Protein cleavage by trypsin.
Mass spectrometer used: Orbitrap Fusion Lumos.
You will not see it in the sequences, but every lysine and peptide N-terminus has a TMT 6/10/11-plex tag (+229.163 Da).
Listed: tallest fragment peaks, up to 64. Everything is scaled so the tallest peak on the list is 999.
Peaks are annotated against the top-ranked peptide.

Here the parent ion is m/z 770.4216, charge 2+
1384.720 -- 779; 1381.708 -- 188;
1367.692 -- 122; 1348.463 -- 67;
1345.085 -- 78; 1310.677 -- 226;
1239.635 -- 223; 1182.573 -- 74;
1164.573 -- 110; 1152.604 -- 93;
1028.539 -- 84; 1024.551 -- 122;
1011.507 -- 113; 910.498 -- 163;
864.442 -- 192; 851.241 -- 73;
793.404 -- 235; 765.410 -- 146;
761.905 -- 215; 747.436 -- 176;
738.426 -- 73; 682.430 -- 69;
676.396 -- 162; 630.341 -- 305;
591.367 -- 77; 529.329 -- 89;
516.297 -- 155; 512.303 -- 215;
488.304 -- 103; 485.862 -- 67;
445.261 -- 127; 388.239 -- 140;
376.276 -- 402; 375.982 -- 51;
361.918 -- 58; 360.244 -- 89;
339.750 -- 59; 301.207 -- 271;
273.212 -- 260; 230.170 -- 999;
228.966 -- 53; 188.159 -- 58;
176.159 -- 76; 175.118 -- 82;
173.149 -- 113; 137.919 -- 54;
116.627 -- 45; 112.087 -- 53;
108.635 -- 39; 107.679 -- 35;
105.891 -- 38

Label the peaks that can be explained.
230.170  whole tag
273.212  a1
301.207  b1
360.244  a2
376.276  y1
388.239  b2
445.261  b3
488.304  a4
512.303  y2-NH3
516.297  b4
529.329  y2
630.341  b5
676.396  y3
747.436  y4
761.905  p-NH3++
765.410  a6
793.404  b6
864.442  b7
910.498  y5
1011.507  b8
1024.551  y6
1152.604  y8
1164.573  b9
1239.635  y9

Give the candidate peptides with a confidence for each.
ASGANYAFH(+15.99)K (confidence 0.90)

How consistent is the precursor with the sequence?
Error in ppm: +2.5 (calculated m/z 770.4196).

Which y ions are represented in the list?
y1, y2, y3, y4, y5, y6, y8 and y9.

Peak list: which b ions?
b1, b2, b3, b4, b5, b6, b7, b8 and b9.